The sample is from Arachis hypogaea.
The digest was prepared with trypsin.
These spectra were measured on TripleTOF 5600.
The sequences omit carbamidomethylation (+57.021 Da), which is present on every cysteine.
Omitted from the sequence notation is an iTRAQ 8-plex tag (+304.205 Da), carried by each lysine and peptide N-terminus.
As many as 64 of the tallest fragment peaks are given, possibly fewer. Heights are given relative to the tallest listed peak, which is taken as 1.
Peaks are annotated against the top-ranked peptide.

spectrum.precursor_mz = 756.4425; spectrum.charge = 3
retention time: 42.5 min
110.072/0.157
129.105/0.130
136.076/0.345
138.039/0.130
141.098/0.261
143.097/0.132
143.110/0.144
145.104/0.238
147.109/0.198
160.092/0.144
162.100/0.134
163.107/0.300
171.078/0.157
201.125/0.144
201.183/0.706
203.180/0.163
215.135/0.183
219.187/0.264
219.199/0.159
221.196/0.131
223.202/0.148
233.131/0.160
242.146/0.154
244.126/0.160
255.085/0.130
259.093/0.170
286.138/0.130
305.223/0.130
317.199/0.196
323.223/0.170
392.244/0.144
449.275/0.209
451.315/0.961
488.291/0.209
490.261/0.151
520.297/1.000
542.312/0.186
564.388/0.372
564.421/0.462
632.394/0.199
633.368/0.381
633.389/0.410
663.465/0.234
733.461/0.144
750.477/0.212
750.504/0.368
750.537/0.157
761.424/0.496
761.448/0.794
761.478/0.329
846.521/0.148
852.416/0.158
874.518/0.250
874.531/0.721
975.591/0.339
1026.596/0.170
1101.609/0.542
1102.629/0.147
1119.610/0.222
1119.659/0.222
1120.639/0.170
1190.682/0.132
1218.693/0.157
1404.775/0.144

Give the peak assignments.
* 520.297 = b3
* 451.315 = y1
* 761.448 = b5
* 874.531 = b6
* 1101.609 = b9-H2O
* 633.389 = b4
* 750.504 = y4
* 975.591 = b7
* 663.465 = y3
* 1119.610 = b9
* 449.275 = b2
* 1218.693 = b10
* 392.244 = b1
* 1404.775 = b12
* 286.138 = internal GVE

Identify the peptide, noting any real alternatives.
#1 SGALQLTSGVEGLSVLK [99%]

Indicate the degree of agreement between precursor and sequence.
The theoretical value, m/z 756.4525, yields a relative error of -13.3 ppm.